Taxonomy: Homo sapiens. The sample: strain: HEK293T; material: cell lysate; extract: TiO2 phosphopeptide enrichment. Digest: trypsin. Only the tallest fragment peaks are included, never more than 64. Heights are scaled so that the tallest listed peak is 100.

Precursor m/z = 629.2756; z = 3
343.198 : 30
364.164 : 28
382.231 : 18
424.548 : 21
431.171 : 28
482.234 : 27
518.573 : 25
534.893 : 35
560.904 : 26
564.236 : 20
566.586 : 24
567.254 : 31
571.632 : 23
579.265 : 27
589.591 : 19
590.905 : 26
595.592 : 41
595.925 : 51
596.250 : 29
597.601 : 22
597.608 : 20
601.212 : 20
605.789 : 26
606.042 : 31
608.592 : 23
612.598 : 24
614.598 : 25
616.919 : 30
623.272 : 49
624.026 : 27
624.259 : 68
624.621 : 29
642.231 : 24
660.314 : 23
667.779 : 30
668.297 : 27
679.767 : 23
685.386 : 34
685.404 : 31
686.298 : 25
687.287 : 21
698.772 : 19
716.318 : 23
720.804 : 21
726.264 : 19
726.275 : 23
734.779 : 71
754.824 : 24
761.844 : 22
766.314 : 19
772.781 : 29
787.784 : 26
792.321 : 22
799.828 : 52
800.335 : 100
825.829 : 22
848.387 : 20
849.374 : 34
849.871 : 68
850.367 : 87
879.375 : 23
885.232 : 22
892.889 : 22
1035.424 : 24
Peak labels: 364.164 y3 +C[+57.0215]GK; 564.236 y5 +EA; 431.171 y7 2+ +HC[+57.0215]; 601.212 y9 2+ +PY[+79.9663]; 799.828 y12 2+ +LQR; 849.374 y13 2+ +V; 892.889 y14 2+ +S; 595.592 y14 3+; 685.404 b6; 343.198 b6 2+; 761.844 b12 2+; 734.779 y11-NH3 2+; 623.272 precursor-H2O 3+; 595.925 y14 3+ 13C; 800.335 y12 2+ 13C; 849.871 y13 2+ 13C; 850.367 y13 2+ 13C2
Proposed peptide: TSVLQRPY[+79.9663]HC[+57.0215]EAC[+57.0215]GK (confidence 0.99)
Mods: phosphorylation on Y8, carbamidomethylation on C10 and carbamidomethylation on C13 | Molecular formula: C75H121N24O27PS2 | Calculated mass: 1884.8012 Da | Explained intensity: 39% | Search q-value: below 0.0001 | From protein: Probable ATP-dependent RNA helicase DHX34 (DHX34, Q14147) | Protein positions: 1112-1126 | Protein's organism: Homo sapiens | Residues whose order the peaks leave open: L4-R6, P7-Y8, H9-C10, E11-A12, C13-K15